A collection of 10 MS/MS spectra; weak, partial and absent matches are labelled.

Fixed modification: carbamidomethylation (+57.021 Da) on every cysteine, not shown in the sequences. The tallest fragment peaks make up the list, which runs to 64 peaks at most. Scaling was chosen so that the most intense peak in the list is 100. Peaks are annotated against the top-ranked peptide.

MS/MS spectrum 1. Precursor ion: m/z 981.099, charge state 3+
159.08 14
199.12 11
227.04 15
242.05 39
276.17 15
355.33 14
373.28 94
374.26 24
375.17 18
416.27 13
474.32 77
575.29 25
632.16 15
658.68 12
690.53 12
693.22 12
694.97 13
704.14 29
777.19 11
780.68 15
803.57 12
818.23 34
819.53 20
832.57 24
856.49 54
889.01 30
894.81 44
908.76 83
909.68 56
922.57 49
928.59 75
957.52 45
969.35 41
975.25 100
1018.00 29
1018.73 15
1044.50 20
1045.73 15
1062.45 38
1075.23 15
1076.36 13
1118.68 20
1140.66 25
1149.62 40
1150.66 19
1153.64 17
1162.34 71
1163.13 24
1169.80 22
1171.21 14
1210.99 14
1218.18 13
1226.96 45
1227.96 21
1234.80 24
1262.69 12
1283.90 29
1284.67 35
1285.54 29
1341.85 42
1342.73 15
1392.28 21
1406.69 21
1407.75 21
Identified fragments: 276.17 y2 +EK; 373.28 y3 +P; 474.32 y4 +T; 690.53 y6 +SE; 819.53 y7 +E; 1062.45 y9 +DK; 1149.62 y10 +S; 575.29 y10²⁺; 1262.69 y11 +L; 632.16 y11²⁺; 1406.69 y13 +GS; 704.14 y13²⁺; 832.57 y16²⁺ +GSL; 1018.00 y19²⁺ +HSF; 1162.34 y22²⁺ +SSN(deam); 1226.96 y23²⁺ +E; 856.49 y24³⁺ +N; 1341.85 y25²⁺ +N(deam); 894.81 y25³⁺; 1392.28 y26²⁺ +T; 928.59 y26³⁺; 957.52 y27³⁺ +S; 159.08 b2 +AS; 780.68 b23³⁺; 1234.80 b24²⁺ +E; 355.33 y3-H2O; 1153.64 y22-H2O²⁺; 1218.18 y23-H2O²⁺; 1044.50 b10 or y9-H2O; 975.25 prec-H2O³⁺; 374.26 y3+i; 1150.66 y10+i; 1407.75 y13+i
Match: ASTN(deam)NESSN(deam)HSFGSLGSLSDKESETPEK (low); else ASTNN(deam)ESSN(deam)HSFGSLGSLSDKESETPEK (very low); else ASTN(deam)N(deam)ESSNHSFGSLGSLSDKESETPEK (very low)
The doubt is over which residue is modified.
Source protein: Serine/threonine-protein kinase tousled-like 1 (TLK1, Q9UKI8)

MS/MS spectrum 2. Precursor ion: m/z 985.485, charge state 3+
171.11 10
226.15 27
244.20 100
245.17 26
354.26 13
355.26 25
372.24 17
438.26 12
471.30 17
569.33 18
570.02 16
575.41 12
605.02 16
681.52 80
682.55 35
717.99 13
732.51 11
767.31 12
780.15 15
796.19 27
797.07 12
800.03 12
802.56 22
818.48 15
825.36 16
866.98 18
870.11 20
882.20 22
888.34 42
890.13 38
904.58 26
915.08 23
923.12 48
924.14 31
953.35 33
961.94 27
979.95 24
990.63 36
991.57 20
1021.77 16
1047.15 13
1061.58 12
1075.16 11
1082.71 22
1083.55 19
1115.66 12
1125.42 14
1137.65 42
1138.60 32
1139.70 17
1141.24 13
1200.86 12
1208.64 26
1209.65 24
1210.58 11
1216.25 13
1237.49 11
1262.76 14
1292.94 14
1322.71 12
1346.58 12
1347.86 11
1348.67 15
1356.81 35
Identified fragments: 244.20 y2 +PK; 372.24 y3 +Q; 471.30 y4 +V; 681.52 y6 +PI; 818.48 y7 +H; 990.63 y9 +GD; 1137.65 y10 +F; 569.33 y10²⁺; 1208.64 y11 +A; 605.02 y11²⁺; 796.19 y15²⁺; 888.34 y17²⁺ +PS; 923.12 y26³⁺; 802.56 b8; 354.26 y3-H2O; 171.11 b2-H2O; 355.26 b4-H2O or y3-NH3; 682.55 y6+i; 991.57 y9+i; 1138.60 y10+i; 1209.65 y11+i
Match: STPSSSVRPNS(ph)PSPTALAFGDHPIVQPK (low); else ST(ph)PSSSVRPNSPSPTALAFGDHPIVQPK (very low); else STPSSSVRPNSPS(ph)PTALAFGDHPIVQPK (very low); else S(ph)TPSSSVRPNSPSPTALAFGDHPIVQPK (very low)
The doubt is over which residue is modified.

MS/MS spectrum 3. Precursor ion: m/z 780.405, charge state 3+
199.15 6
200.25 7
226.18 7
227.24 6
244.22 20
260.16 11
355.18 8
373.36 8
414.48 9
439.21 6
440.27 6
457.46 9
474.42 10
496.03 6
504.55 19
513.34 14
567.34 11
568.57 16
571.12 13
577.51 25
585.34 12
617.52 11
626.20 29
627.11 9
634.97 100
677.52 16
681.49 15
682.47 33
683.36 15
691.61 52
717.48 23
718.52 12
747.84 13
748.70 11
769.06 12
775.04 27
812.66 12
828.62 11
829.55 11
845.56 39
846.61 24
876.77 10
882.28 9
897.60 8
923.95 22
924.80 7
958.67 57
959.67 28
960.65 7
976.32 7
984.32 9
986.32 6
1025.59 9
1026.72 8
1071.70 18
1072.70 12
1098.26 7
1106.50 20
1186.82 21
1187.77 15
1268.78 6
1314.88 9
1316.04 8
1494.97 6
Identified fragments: 260.16 y2 +LK; 474.42 y4 +TI; 717.48 y6 +EN; 845.56 y7 +Q; 958.67 y8 +L; 1071.70 y9 +I; 1186.82 y10 +D; 1314.88 y11 +Q; 1106.50 y19²⁺; 226.18 b2 +KP; 567.34 b5 +FGH; 682.47 b6 +N(deam); 897.60 b8 +QS; 1025.59 b9 +Q; 513.34 b9²⁺; 577.51 b10²⁺ +Q; 1268.78 b11 +D; 634.97 b11²⁺; 691.61 b12²⁺ +I; 1494.97 b13 +L; 747.84 b13²⁺; 876.77 b15²⁺ +QE; 457.46 y4-NH3; 828.62 y7-NH3; 568.57 b10-H2O²⁺; 373.36 y3 or b3; 984.32 y17²⁺ or b17²⁺; 683.36 b6+i; 718.52 y6+i; 846.61 y7+i; 959.67 y8+i; 1072.70 y9+i; 1187.77 y10+i; 1316.04 y11+i
Match: KPFGHN(deam)QSQQDILQENTILK (moderate); else KPFGHNQ(deam)SQQDILQENTILK (very low); else KPFGHNQSQ(deam)QDILQENTILK (very low)
The doubt is over which residue is modified.

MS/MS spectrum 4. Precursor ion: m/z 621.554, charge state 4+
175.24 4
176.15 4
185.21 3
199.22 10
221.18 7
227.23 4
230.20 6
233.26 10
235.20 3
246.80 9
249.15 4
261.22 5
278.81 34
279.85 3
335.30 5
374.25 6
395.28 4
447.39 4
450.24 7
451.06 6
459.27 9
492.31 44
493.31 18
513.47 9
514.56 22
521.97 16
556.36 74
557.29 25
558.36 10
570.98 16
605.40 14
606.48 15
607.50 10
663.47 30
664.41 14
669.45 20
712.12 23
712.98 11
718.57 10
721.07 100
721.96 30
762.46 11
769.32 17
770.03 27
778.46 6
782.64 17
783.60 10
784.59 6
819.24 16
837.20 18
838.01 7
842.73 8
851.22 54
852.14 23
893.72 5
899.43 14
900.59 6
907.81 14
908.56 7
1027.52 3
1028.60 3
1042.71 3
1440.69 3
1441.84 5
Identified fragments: 175.24 y1 +R; 459.27 y3 +HM(ox); 230.20 y3²⁺; 556.36 y4 +P; 278.81 y4²⁺; 669.45 y5 +L; 335.30 y5²⁺; 782.64 y6 +L; 1042.71 y8 +PY; 521.97 y8²⁺; 762.46 b6; 899.43 b7 +H; 450.24 b7²⁺; 1027.52 b8 +Q; 514.56 b8²⁺; 570.98 b9²⁺ +L; 606.48 b10²⁺ +A; 1440.69 b12 +ND; 721.07 b12²⁺; 769.32 b13²⁺ +P; 513.47 b13³⁺; 851.22 b14²⁺ +Y; 907.81 b15²⁺ +L; 605.40 b15³⁺; 227.23 b2-H2O; 712.12 b12-H2O²⁺; 663.47 b11²⁺ or b5; 557.29 y4+i; 783.60 y6+i; 900.59 b7+i
Match: EDRFDVHQLANDPYLLPHM(ox)R selected as M+1 (very high)
Modified residues: oxidation on M19
Source protein: Serine/threonine-protein kinase tousled-like 1 (TLK1, Q9UKI8)
Residues the ladder does not order: E1-V6, N11-D12, H18-M19

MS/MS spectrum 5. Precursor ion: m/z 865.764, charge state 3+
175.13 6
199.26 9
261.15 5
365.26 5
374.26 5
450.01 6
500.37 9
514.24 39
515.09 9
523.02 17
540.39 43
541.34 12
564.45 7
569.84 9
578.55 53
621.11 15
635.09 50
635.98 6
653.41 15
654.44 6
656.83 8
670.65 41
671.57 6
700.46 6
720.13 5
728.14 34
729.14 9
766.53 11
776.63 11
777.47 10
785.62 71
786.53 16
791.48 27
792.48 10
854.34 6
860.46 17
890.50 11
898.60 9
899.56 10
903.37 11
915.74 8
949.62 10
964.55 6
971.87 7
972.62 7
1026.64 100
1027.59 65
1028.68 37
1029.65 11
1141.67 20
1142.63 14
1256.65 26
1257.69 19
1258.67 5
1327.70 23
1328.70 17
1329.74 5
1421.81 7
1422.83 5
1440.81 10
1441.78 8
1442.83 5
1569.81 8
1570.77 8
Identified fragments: 175.13 y1 +R; 540.39 y4 +PHM; 653.41 y5 +L; 766.53 y6 +L; 1026.64 y8 +PY; 1141.67 y9 +D; 1256.65 y10 +N(deam); 1327.70 y11 +A; 1440.81 y12 +L; 903.37 y15²⁺ +VHQ; 791.48 b6; 890.50 b7 +V; 578.55 b9²⁺ +HQ; 635.09 b10²⁺ +L; 670.65 b11²⁺ +A; 728.14 b12²⁺ +N(deam); 1569.81 b13 +D; 785.62 b13²⁺; 915.74 b15²⁺ +PY; 514.24 b8²⁺ or y8²⁺; 776.63 b13-H2O²⁺ or y13-NH3²⁺; 541.34 y4+i; 654.44 y5+i; 792.48 b6+i; 1142.63 y9+i; 1257.69 y10+i; 1328.70 y11+i; 1441.78 y12+i; 1570.77 b13+i
Match: KEDRFDVHQLAN(deam)DPYLLPHMR (very high)
Modified residues: deamidation on N12
Source protein: Serine/threonine-protein kinase tousled-like 1 (TLK1, Q9UKI8)
Residues the ladder does not order: K1-D6, H8-Q9, P14-Y15, P18-M20

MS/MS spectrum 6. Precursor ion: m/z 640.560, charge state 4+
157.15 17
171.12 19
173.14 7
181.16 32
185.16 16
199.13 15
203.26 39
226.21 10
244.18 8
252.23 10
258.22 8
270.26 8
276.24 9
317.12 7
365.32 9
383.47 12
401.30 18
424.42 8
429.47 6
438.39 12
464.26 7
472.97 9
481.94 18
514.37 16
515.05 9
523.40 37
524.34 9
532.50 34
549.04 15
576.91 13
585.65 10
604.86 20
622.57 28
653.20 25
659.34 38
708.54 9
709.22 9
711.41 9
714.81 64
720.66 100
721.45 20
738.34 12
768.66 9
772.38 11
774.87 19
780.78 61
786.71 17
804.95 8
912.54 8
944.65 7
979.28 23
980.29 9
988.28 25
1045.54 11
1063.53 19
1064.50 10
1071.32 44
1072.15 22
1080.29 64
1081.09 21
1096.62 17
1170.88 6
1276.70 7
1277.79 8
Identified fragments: 203.26 y2 +AL; 401.30 y4 +PT; 185.16 b2 +SP; 514.37 b5 +QNS; 738.34 b7 +HS; 438.39 b8²⁺ +H; 481.94 b9²⁺ +S; 1063.53 b10 +T; 532.50 b10²⁺; 711.41 b14²⁺; 988.28 b19²⁺; 1080.29 b21²⁺ +PS; 720.66 b21³⁺; 1045.54 b10-H2O; 1071.32 b21-H2O²⁺; 157.15 a2 or b3²⁺; 1064.50 b10+i
Match: SPQNSHSHSTPSSSVRPNSPSPTAL (very high)
Modified residues: none
Source protein: Serine/threonine-protein kinase tousled-like 1 (TLK1, Q9UKI8)
Residues the ladder does not order: S1-P2, Q3-S5, H6-S7, P11-S14, V15-S19, P20-S21, P22-T23, A24-L25

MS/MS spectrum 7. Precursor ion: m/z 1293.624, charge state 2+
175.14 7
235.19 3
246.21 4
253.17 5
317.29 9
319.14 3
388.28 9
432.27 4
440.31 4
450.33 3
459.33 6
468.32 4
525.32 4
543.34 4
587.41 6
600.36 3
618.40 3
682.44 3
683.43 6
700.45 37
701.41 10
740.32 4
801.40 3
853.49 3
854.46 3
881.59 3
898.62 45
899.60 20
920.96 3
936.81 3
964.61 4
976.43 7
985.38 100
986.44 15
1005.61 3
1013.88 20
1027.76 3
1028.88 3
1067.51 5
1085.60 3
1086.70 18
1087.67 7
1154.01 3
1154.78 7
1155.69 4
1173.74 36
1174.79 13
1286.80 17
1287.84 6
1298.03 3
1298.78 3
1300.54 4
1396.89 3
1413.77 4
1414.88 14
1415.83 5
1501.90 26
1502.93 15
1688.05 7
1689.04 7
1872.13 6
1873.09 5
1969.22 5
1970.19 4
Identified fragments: 246.21 y2 +AR; 317.29 y3 +A; 388.28 y4 +A; 459.33 y5 +A; 700.45 y8 +PGS; 801.40 y9 +T; 898.62 y10 +P; 1086.70 y12 +TS; 1173.74 y13 +S; 587.41 y13²⁺; 1286.80 y14 +L; 1414.88 y15 +Q; 1501.90 y16 +S; 1688.05 y17 +W; 1872.13 y19 +PS; 936.81 y19²⁺; 1969.22 y20 +P; 1013.88 y21²⁺ +G; 319.14 b4; 432.27 b5 +L; 618.40 b7 +EG; 1085.60 b11; 1300.54 b13 +SQ; 1413.77 b14 +L; 682.44 y8-H2O; 683.43 y8-NH3; 543.34 b6-H2O; 600.36 b7-H2O; 1067.51 b11-H2O; 1154.78 b12-H2O; 985.38 y20²⁺ or y11; 701.41 y8+i; 1087.67 y12+i; 1174.79 y13+i; 1287.84 y14+i; 1415.83 y15+i; 1502.93 y16+i; 1873.09 y19+i; 1970.19 y20+i
Match: SSGSLEGPPSWSQLSTSPTPGSAAAAR (very high)
Modified residues: none
Source protein: Serine/threonine-protein kinase tousled-like 1 (TLK1, Q9UKI8)
Residues the ladder does not order: S1-S4, P9-S10, T16-S17, P20-S22, A26-R27

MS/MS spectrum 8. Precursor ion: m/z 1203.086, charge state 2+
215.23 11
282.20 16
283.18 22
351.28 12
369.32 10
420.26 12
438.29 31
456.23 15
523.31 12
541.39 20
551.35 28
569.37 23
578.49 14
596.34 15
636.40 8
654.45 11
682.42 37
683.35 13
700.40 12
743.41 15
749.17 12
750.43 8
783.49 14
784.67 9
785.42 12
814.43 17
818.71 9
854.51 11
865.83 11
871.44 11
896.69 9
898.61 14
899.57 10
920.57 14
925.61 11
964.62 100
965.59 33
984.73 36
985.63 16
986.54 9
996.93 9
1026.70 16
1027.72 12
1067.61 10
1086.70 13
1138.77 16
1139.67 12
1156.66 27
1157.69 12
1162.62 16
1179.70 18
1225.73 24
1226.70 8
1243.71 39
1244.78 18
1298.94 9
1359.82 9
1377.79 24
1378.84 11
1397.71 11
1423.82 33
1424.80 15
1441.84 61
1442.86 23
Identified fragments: 283.18 y2 +TY; 964.62 y9; 1162.62 y11 +PT; 743.41 b7; 814.43 b8 +A; 871.44 b9 +G; 984.73 b10 +L; 1156.66 b12 +TA; 1243.71 b13 +S; 1441.84 b15 +PT; 854.51 b9-NH3; 1067.61 b11-H2O; 1225.73 b13-H2O; 1423.82 b15-H2O; 578.49 y5-H2O or b6-H2O; 596.34 b6 or y5; 965.59 y9+i; 985.63 b10+i; 1157.69 b12+i; 1226.70 b13-H2O+i; 1244.78 b13+i; 1424.80 b15-H2O+i; 1442.86 b15+i
Match: SSGNLHM(ox)AGLTASPTPPSSSIITY (high)
Modified residues: oxidation on M7
Source protein: Serine/threonine-protein kinase tousled-like 1 (TLK1, Q9UKI8)
Residues the ladder does not order: S1-M7, T11-A12, P14-T15, P16-I22, T23-Y24

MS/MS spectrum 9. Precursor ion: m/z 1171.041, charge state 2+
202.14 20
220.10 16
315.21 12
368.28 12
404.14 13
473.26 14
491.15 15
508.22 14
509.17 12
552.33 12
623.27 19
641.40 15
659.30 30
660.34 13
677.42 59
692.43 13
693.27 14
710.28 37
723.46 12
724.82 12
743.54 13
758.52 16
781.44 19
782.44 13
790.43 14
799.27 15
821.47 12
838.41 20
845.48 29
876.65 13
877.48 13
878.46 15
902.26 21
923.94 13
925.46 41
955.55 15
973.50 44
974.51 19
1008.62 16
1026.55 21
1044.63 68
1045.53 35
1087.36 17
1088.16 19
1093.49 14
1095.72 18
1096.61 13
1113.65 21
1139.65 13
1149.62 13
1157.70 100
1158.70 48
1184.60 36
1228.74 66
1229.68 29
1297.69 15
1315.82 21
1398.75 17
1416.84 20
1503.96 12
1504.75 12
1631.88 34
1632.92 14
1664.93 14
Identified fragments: 220.10 y2 +SN; 623.27 y6; 710.28 y7 +S; 781.44 y8 +A; 838.41 y9 +G; 925.46 y10 +S; 1113.65 y12 +ST; 1184.60 y13 +A; 1297.69 y14 +I; 1664.93 y19; 315.21 b3 +KSV; 677.42 b7; 845.48 b9 +PA; 973.50 b11 +GA; 1044.63 b12 +A; 1157.70 b13 +I; 1228.74 b14 +A; 1315.82 b15 +S; 1416.84 b16 +T; 1503.96 b17 +S; 1631.88 b19 +GA; 202.14 y2-H2O; 692.43 y7-H2O; 693.27 y7-NH3; 821.47 y9-NH3; 955.55 b11-H2O; 1139.65 b13-H2O; 1398.75 b16-H2O; 1026.55 y11 or b12-H2O; 974.51 b11+i; 1045.53 b12+i; 1158.70 b13+i; 1229.68 b14+i; 1632.92 b19+i
Match: KSVSTSSPAGAAIASTSGASNN(deam)SSSN (moderate); else KSVSTSSPAGAAIASTSGASN(deam)NSSSN (very low)
The doubt is over which residue is modified.
Source protein: Serine/threonine-protein kinase tousled-like 2 (TLK2, Q86UE8)

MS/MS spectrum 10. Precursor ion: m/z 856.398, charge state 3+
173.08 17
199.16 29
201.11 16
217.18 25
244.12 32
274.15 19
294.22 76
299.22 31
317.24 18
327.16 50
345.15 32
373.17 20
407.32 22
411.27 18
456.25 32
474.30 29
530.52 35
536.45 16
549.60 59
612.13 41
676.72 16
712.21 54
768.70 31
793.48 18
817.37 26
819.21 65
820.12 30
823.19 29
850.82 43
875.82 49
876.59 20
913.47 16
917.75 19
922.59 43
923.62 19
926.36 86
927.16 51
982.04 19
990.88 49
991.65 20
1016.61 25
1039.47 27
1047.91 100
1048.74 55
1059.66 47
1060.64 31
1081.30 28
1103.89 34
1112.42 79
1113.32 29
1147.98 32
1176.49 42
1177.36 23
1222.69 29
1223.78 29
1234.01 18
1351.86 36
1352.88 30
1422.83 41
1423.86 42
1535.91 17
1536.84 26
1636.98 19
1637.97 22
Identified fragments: 294.22 y2 +FK; 407.32 y3 +I; 536.45 y4 +E; 793.48 y6 +QE; 922.59 y7 +E; 1059.66 y8 +H; 530.52 y8²⁺; 1222.69 y9 +Y; 1351.86 y10 +E; 676.72 y10²⁺; 1422.83 y11 +A; 712.21 y11²⁺; 1535.91 y12 +L; 768.70 y12²⁺; 1636.98 y13 +T; 819.21 y13²⁺; 875.82 y14²⁺ +L; 926.36 y15²⁺ +T; 990.88 y16²⁺ +E; 1047.91 y17²⁺ +N; 1112.42 y18²⁺ +E; 1147.98 y19²⁺ +A; 1176.49 y20²⁺ +G; 1234.01 y21²⁺ +N(deam); 217.18 b2 +TN(deam); 274.15 b3 +G; 345.15 b4 +A; 474.30 b5 +E; 1016.61 b18²⁺; 1081.30 b19²⁺ +E; 199.16 b2-H2O; 327.16 b4-H2O; 456.25 b5-H2O; 913.47 b9-H2O; 317.24 a4; 823.19 y21³⁺ or b15²⁺; 850.82 prec-H2O³⁺; 923.62 y7+i; 1060.64 y8+i; 1352.88 y10+i; 1423.86 y11+i; 1637.97 y13+i
Match: TN(deam)GAENETLTLAEYHEQEEIFK (high)
Modified residues: deamidation on N2
Residues the ladder does not order: Q17-E18, F21-K22

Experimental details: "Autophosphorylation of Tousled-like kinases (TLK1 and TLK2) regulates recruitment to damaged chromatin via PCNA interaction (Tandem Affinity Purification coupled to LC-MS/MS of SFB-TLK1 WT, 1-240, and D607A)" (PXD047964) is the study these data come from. Organism of origin: Homo sapiens. Digestion of the proteins employed trypsin. MS used: Orbitrap Fusion Lumos. Expect fragment mass errors of up to 0.5 m/z.